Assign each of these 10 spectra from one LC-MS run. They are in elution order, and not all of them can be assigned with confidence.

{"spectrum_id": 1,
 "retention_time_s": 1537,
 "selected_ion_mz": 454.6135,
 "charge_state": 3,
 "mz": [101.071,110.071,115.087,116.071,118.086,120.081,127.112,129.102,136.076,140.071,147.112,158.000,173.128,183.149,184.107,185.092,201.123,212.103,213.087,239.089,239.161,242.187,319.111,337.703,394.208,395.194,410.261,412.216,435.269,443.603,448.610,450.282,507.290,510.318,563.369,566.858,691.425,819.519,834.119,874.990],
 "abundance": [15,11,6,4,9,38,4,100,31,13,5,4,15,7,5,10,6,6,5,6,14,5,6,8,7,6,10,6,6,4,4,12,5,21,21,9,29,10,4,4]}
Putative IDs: {"QTLSLKQLFRK": 0.99}
Calculated mass: 1360.8191 Da
Bonds covered: 7 of 10
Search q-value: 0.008
Peak assignments: 101.071 is a1 | 120.081 is imm(F) | 129.102 is y1-H2O | 147.112 is y1 | 173.128 is LS-CO internal | 201.123 is LS internal | 212.103 is b2-H2O | 213.087 is b2-NH3 | 242.187 is LK internal | 337.703 is y5-NH3++ | 410.261 is y6++ | 412.216 is b4-H2O | 448.610 is precursor-H2O+++ | 450.282 is y3 | 510.318 is y8++ | 563.369 is y4 | 566.858 is y9++ | 691.425 is y5 | 819.519 is y6

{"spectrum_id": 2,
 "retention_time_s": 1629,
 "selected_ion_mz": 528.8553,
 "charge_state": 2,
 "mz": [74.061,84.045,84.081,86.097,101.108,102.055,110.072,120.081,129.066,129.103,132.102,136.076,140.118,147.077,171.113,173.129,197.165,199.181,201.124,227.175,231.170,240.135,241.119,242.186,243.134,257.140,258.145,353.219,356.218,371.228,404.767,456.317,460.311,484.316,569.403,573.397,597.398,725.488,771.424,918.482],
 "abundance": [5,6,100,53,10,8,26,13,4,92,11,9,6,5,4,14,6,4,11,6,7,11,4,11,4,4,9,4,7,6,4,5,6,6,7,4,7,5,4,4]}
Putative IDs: {"KELIIKTVL": 0.99}
Calculated mass: 1055.6954 Da
Bonds covered: 7 of 8
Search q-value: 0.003
Peak assignments: 74.061 is imm(T) | 84.045 is imm(E-H2O) | 84.081 is imm(K-NH3) | 86.097 is imm(L/I) | 101.108 is a1 | 102.055 is imm(E) | 132.102 is y1 | 231.170 is y2 | 240.135 is b2-H2O | 241.119 is b2-NH3 | 258.145 is b2 | 353.219 is b3-H2O | 356.218 is ELI internal | 371.228 is b3 | 404.767 is b7-H2O++ | 456.317 is a4 | 460.311 is y4 | 484.316 is b4 | 569.403 is a5 | 573.397 is y5 | 597.398 is b5 | 725.488 is b6

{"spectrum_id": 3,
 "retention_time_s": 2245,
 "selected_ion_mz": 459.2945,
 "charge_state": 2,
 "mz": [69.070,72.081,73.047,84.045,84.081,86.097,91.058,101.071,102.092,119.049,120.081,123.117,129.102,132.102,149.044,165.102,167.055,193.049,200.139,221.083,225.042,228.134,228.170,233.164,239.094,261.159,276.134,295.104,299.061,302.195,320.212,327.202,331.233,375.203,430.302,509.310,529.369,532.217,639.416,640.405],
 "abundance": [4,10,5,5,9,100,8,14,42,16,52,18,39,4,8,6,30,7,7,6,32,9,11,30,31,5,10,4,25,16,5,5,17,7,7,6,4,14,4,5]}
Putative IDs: {"IFQVVKAL": 0.99}
Calculated mass: 916.5746 Da
Bonds covered: 5 of 7
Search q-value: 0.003
Peak assignments: 72.081 is imm(V) | 84.045 is imm(Q-NH3) | 84.081 is imm(K-NH3) | 86.097 is imm(L/I) | 101.071 is imm(Q) | 120.081 is imm(F) | 132.102 is y1 | 233.164 is a2 | 261.159 is b2 | 327.202 is QVV internal | 331.233 is y3 | 375.203 is FQV internal | 430.302 is y4 | 529.369 is y5 | 640.405 is y6-NH3

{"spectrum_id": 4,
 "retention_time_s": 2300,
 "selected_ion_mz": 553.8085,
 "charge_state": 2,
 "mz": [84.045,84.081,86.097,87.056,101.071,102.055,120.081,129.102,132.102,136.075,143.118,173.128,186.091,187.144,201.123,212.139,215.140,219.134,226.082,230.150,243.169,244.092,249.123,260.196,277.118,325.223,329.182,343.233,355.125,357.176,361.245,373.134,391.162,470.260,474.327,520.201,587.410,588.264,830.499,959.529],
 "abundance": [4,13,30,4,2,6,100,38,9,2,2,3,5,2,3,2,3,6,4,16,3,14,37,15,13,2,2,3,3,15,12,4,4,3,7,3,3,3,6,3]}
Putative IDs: {"FENELITKL": 0.50, "FENEIITKL": 0.50}
Leucine and isoleucine cannot be told apart here.
Peak assignments (first sequence): 84.045 is imm(E-H2O) | 84.081 is imm(K-NH3) | 86.097 is imm(L/I) | 87.056 is imm(N) | 102.055 is imm(E) | 120.081 is imm(F) | 132.102 is y1 | 187.144 is IT-CO internal | 212.139 is TK-H2O internal | 215.140 is IT internal | 226.082 is EN-H2O internal | 230.150 is TK internal | 243.169 is y2-NH3 | 244.092 is EN internal | 249.123 is a2 | 260.196 is y2 | 277.118 is b2 | 343.233 is y3-H2O | 355.125 is ENE-H2O internal | 357.176 is NEL internal | 361.245 is y3 | 373.134 is ENE internal | 391.162 is b3 | 470.260 is NELI internal | 474.327 is y4 | 520.201 is b4 | 587.410 is y5 | 830.499 is y7 | 959.529 is y8

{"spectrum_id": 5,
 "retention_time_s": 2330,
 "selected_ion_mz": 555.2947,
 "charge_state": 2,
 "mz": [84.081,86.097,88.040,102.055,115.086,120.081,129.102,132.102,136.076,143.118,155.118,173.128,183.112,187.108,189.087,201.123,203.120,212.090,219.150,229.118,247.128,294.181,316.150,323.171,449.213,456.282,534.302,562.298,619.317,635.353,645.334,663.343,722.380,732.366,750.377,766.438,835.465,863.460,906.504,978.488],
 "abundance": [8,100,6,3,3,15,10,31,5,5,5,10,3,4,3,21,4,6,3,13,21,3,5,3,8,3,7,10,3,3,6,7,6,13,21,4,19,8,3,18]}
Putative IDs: {"REYITSLDL": 0.99}
Calculated mass: 1108.5764 Da
Bonds covered: 6 of 8
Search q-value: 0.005
Peak assignments: 86.097 is imm(L/I) | 88.040 is imm(D) | 102.055 is imm(E) | 132.102 is y1 | 136.076 is imm(Y) | 173.128 is SL-CO internal | 183.112 is SL-H2O internal | 189.087 is TS internal | 201.123 is SL internal | 229.118 is y2-H2O | 247.128 is y2 | 316.150 is SLD internal | 323.171 is b5-H2O++ | 449.213 is b3 | 534.302 is a4 | 562.298 is b4 | 635.353 is a5 | 645.334 is b5-H2O | 663.343 is b5 | 722.380 is a6 | 732.366 is b6-H2O | 750.377 is b6 | 835.465 is a7 | 863.460 is b7 | 978.488 is b8

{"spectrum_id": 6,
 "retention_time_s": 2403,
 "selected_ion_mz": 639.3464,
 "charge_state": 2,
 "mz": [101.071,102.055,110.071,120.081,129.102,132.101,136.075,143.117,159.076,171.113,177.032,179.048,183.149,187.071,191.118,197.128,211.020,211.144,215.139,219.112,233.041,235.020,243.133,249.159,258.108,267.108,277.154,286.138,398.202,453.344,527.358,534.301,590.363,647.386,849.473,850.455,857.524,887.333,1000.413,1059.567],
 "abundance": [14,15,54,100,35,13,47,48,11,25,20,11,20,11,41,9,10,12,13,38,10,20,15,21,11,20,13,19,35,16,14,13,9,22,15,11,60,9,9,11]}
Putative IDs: {"FASDPILYRPV": 0.99}
Calculated mass: 1276.6816 Da
Bonds covered: 5 of 10
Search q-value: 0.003
Peak assignments: 120.081 is imm(F) | 136.075 is imm(Y) | 191.118 is a2 | 197.128 is y2-H2O | 215.139 is y2 | 219.112 is b2 | 534.301 is y4 | 647.386 is y5 | 857.524 is y7

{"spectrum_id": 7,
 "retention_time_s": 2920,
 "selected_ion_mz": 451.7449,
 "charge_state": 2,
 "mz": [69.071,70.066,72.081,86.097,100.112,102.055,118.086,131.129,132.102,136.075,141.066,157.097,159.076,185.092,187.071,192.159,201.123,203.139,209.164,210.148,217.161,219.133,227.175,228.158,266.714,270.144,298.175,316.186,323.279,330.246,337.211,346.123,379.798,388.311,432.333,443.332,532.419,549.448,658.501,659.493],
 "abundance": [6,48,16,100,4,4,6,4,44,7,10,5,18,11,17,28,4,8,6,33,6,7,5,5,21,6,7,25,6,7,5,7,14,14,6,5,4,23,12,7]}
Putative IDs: {"TEDVLAAAL": 0.55, "SLSLDAPVT": 0.10}
The evidence is split between these peptides.
Peak assignments (first sequence): 72.081 is imm(V) | 86.097 is imm(L/I) | 102.055 is imm(E) | 132.102 is y1 | 203.139 is y2 | 346.123 is b3

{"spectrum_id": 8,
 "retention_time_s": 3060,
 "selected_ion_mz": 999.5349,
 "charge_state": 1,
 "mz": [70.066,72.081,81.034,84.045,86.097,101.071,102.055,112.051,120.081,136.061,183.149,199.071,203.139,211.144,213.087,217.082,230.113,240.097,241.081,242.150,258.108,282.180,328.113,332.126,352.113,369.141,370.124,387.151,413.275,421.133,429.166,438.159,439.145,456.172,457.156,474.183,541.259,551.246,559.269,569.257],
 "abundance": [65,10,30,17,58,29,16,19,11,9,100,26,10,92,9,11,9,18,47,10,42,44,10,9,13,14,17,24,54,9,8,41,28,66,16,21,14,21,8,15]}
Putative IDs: {"QEESIPIAL": 0.98}
Calculated mass: 998.5284 Da
Bonds covered: 5 of 8
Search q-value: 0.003
Peak assignments: 70.066 is imm(P) | 84.045 is imm(E-H2O) | 86.097 is imm(L/I) | 101.071 is a1 | 102.055 is imm(E) | 203.139 is y2 | 230.113 is a2 | 258.108 is b2 | 282.180 is PIA internal | 387.151 is b3 | 413.275 is y4 | 456.172 is b4-H2O | 457.156 is b4-NH3 | 474.183 is b4 | 569.257 is b5-H2O

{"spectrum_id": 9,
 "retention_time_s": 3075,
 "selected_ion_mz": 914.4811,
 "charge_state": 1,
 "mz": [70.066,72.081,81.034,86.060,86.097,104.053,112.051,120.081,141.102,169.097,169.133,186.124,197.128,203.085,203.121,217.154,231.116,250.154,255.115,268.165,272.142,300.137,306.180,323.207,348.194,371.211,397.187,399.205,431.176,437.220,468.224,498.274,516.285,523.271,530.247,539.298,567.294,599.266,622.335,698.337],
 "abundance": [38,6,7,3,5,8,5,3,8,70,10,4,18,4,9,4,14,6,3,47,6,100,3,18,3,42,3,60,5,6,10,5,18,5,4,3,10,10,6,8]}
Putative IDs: {"VPAMPAMVV": 0.99}
Calculated mass: 913.4765 Da
Bonds covered: 5 of 8
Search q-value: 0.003
Peak assignments: 70.066 is imm(P) | 72.081 is imm(V) | 104.053 is imm(M) | 169.133 is a2 | 197.128 is b2 | 217.154 is y2 | 268.165 is b3 | 300.137 is PAM internal | 348.194 is y3 | 371.211 is a4 | 397.187 is PAMP internal | 399.205 is b4 | 431.176 is MPAM internal | 468.224 is PAMPA internal | 516.285 is y5 | 539.298 is a6 | 567.294 is b6 | 599.266 is PAMPAM internal | 698.337 is b7

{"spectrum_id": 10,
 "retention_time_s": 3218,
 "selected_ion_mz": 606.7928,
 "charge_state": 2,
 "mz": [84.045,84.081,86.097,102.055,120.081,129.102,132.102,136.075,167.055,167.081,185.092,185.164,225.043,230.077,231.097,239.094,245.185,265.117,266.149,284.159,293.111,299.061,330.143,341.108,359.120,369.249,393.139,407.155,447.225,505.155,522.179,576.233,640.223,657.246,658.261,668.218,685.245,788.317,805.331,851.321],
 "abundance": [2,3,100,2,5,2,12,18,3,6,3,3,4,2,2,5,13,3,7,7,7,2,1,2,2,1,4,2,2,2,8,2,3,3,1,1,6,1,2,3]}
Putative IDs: {"YENDYPSVIL": 0.99}
Calculated mass: 1211.5710 Da
Bonds covered: 6 of 9
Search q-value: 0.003
Peak assignments: 84.045 is imm(E-H2O) | 86.097 is imm(L/I) | 102.055 is imm(E) | 132.102 is y1 | 136.075 is imm(Y) | 167.081 is PS-H2O internal | 185.092 is PS internal | 230.077 is ND internal | 245.185 is y2 | 265.117 is a2 | 266.149 is PSV-H2O internal | 284.159 is PSV internal | 293.111 is b2 | 341.108 is END-H2O internal | 359.120 is END internal | 393.139 is NDY internal | 407.155 is b3 | 447.225 is YPSV internal | 505.155 is b4-NH3 | 522.179 is b4 | 657.246 is a5 | 668.218 is b5-NH3 | 685.245 is b5 | 851.321 is b7-H2O

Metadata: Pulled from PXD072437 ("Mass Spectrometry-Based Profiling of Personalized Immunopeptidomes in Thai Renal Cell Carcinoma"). The sample was sourced from Homo sapiens. The sample: material: kidney tumour tissue; clinical group: renal cell carcinoma; extract: HLA class I immunopeptides (W6/32 immunoprecipitation); fraction: 5. There was no protease digestion in this experiment. MS/MS acquired on Q Exactive HF.